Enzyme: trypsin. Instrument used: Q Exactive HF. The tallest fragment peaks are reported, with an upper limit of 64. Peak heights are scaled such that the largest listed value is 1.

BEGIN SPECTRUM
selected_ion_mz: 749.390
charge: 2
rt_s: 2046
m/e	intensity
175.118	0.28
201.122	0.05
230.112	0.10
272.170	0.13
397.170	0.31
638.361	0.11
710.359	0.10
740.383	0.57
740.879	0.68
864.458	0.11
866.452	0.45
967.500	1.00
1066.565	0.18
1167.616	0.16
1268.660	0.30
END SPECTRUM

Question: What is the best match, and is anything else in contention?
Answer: QTTTVTGVEMFRK [confident, 99%]

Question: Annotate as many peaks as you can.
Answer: 710.359 = y5 | 866.452 = y7 | 967.500 = y8 | 1066.565 = y9 | 1167.616 = y10 | 1268.660 = y11 | 230.112 = b2 | 740.383 = precursor-H2O²⁺ | 740.879 = precursor-NH3²⁺ | 201.122 = internal TV